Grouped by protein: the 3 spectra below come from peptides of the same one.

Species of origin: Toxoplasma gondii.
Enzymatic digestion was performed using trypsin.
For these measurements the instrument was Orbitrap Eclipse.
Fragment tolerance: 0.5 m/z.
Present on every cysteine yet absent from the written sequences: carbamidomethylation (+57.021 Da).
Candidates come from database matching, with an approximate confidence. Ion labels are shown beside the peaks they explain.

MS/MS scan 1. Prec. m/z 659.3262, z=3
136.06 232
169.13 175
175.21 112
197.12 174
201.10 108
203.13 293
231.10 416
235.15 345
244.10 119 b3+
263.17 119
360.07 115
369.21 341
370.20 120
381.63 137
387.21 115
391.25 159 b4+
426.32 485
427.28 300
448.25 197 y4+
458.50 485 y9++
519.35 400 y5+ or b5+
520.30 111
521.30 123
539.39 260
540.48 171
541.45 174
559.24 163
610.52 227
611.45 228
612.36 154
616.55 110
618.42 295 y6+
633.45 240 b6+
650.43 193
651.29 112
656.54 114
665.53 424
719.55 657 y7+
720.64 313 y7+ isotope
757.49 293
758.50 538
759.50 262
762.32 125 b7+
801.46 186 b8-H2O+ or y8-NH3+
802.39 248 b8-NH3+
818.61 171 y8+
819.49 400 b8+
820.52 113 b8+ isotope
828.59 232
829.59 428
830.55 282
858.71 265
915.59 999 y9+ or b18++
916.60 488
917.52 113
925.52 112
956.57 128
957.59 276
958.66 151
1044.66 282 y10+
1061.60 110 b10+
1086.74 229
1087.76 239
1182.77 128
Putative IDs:
#1 SGVM[+15.9949]QNEGIEPVTVAAETK (0.99)

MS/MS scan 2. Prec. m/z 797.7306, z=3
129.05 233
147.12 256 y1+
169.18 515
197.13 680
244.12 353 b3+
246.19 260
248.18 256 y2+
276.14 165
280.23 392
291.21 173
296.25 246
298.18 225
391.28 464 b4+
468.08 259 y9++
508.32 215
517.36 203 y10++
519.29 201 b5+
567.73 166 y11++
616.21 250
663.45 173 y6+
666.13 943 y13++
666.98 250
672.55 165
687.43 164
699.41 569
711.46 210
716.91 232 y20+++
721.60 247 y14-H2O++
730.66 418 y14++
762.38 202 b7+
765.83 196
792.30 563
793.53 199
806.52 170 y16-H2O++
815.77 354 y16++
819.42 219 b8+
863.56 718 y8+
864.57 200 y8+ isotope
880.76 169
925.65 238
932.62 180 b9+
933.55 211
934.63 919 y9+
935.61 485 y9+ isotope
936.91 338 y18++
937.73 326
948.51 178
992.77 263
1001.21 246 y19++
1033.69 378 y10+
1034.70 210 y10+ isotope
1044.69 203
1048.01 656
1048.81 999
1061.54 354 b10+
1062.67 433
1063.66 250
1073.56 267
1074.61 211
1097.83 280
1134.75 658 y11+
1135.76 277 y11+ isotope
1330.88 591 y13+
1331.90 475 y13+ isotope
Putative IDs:
#1 SGVM[+15.9949]QNEGIEPVTVAAETKGETK (0.99)

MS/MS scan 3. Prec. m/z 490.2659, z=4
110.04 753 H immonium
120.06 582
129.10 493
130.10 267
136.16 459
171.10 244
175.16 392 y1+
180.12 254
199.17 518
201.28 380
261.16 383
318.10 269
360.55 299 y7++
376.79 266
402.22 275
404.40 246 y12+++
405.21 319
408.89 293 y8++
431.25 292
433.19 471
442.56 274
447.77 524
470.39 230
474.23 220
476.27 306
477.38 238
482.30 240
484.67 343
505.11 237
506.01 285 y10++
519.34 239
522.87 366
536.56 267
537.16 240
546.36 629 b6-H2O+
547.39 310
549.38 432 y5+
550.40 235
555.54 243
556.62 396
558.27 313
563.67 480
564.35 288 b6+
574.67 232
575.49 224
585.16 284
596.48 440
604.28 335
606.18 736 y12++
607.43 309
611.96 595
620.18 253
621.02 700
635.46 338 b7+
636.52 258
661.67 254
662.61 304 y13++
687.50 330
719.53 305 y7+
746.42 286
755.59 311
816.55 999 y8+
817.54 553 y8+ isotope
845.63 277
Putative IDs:
#1 VNVHGGAISLGHPLGMSGVR (0.99)

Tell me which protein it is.
Acetyl-CoA acetyltransferase (TGME49_301120, A0A125YTZ3).

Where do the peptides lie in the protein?
SGVMQNEGIEPVTVAAETK (212-230), SGVMQNEGIEPVTVAAETKGETK (212-234), VNVHGGAISLGHPLGMSGVR (358-377).

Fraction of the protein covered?
Coverage = 43/413 residues = 10%.